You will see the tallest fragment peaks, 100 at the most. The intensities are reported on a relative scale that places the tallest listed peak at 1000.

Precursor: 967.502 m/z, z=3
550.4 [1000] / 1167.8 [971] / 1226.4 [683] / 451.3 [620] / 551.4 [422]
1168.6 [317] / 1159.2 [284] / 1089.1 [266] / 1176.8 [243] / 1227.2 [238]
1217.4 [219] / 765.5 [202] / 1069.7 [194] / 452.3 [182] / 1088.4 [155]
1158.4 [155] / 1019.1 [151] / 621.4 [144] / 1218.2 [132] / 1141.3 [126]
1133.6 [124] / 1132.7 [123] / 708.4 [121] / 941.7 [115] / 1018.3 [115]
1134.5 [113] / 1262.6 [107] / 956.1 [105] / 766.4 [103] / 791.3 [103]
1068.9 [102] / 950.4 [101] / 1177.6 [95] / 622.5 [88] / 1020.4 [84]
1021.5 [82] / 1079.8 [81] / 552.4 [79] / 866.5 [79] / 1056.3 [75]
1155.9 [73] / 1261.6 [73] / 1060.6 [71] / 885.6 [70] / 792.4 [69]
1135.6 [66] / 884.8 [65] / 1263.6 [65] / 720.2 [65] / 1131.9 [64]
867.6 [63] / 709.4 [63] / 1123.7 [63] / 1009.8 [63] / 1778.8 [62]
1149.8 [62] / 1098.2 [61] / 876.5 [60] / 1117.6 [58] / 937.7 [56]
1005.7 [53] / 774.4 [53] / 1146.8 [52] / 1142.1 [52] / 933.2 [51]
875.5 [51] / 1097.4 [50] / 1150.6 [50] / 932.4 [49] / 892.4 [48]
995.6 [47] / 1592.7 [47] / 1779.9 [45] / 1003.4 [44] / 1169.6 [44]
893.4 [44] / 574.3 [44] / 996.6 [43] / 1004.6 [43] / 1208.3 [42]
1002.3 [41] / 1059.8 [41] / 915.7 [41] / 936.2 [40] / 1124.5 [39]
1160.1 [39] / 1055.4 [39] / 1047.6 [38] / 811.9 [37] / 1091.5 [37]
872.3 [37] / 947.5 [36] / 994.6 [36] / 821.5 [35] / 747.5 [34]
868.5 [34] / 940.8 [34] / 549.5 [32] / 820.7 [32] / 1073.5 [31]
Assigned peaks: y1 +K[+304.2071] = 451.3, y2 +V = 550.4, y3 +A = 621.4, y4 +S = 708.4, y5 +G = 765.5, y6 +T = 866.5, y7 +A = 937.7, y8 +G = 994.6, y9 +E = 1123.7, y14^2 = 820.7, b8 = 791.3, b9 +T = 892.4, b10 +Q = 1020.4, b11 +L = 1133.6, b12 +Q = 1261.6, b20^2 = 1018.3, b21^2 +T = 1068.9, y5-H2O = 747.5, b6-H2O = 574.3, b8-NH3 = 774.4, b10-NH3 = 1003.4, y1 M+1 = 452.3, y2 M+1 = 551.4, y4 M+1 = 709.4, y5 M+1 = 766.4, y9 M+1 = 1124.5
Candidates, best first:
#1 NGFSSVQATQLQTTQSVEGATGSAVK[+304.2071]: 0.99
PTMs: a TMTpro tag on K26; Chemical formula: C116[13C]7H203N33[15N]2O45; Theoretical neutral mass: 2899.4848 Da; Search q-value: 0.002; Protein match: Ubiquitin-associated protein 2-like (UBAP2L, Q14157); Protein's organism: Homo sapiens; Order taken from the database: N1-A8, T13-V17

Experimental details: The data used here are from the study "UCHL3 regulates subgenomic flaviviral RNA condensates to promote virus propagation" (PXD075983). Taxon: Homo sapiens. Peptides were produced with trypsin as the protease. Fragmentation by CID; spectra measured on Q Exactive HF. MS2 resolution: low (0.5 m/z tolerance).